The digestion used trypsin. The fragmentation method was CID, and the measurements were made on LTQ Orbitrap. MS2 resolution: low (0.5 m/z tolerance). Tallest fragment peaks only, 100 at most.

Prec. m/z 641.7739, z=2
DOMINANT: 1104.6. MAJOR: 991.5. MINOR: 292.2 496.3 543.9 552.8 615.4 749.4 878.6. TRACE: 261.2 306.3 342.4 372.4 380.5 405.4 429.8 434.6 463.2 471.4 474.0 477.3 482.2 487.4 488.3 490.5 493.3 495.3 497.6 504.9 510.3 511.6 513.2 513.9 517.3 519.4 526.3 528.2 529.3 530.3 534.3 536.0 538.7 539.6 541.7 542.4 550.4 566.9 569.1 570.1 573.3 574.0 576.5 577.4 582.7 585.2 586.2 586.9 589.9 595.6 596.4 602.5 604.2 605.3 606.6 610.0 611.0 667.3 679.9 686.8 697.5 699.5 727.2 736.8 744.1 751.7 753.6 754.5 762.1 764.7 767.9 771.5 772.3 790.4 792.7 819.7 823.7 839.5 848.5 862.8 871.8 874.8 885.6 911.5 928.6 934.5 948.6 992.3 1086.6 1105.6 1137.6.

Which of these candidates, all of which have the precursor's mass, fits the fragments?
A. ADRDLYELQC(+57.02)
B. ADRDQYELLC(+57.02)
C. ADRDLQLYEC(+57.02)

B fits best.

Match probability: 0.99
Identified fragments:
- y2, 292.2
- y3, 405.4
- b8++, 496.3
- y4, 534.3
- b9-H2O++, 543.9
- b9++, 552.8
- b5, 586.2
- y5, 697.5
- b6, 749.4
- b7, 878.6
- b8, 991.5
- b9-H2O, 1086.6
- b9, 1104.6
- b9 M+1, 1105.6